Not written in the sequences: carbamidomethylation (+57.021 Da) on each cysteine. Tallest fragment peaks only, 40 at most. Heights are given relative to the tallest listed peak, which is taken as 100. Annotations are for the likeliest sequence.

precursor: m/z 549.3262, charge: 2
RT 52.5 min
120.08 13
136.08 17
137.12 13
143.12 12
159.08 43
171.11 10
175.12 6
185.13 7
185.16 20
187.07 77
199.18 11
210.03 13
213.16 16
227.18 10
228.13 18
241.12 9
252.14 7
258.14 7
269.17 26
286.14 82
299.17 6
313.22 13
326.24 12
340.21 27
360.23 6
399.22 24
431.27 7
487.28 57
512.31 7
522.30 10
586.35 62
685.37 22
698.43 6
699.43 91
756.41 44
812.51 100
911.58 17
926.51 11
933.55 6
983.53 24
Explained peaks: 269.17 = y2 +NK[Label:13C(6)15N(2)], 340.21 = y3 +A, 487.28 = y4 +F, 586.35 = y5 +V, 699.43 = y6 +L, 812.51 = y7 +L, 911.58 = y8 +V, 187.07 = b2 +DA, 286.14 = b3 +V, 399.22 = b4 +L, 512.31 = b5 +L, 137.12 = y1-H2O, 252.14 = y2-NH3, 159.08 = a2, 258.14 = a3, 143.12 = AV-CO internal, 171.11 = AV internal, 185.16 = VL-CO internal, 199.18 = LL-CO internal, 213.16 = VL internal, 227.18 = LL internal, 326.24 = VLL internal, 360.23 = LVF internal, 431.27 = LVFA internal, 120.08 = imm. F
Match: DAVLLVFANK[Label:13C(6)15N(2)] 0.99
Monoisotopic mass: 1096.6372 Da; Intensity explained: 78%; Cleavages seen: 7 of 9; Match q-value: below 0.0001; Residues whose order the peaks leave open: D1-A2, N9-K10

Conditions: The sample originates from Homo sapiens. The study asks how the stress granule nucleator G3BP1 partitions mRNAs and proteins under arsenite-induced oxidative stress in prostate cancer PC-3 cells. For proteomics, APEX proximity labelling compared heavy SILAC cells expressing APEX-G3BP1 with light SILAC cells expressing empty APEX vector, with or without arsenite. Biotinylated proteins were pulled down with streptavidin and the light and heavy samples were mixed per run. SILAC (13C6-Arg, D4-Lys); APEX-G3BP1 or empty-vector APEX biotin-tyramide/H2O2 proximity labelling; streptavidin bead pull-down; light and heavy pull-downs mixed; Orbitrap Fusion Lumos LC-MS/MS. The sample: strain: PC-3; material: cells; extract: streptavidin pull-down of APEX-biotinylated proteins; silac mix: light empty-vector APEX control and heavy APEX-G3BP1. Proteins were subjected to digestion with trypsin. MS/MS on Orbitrap Fusion Lumos, fragmentation by HCD.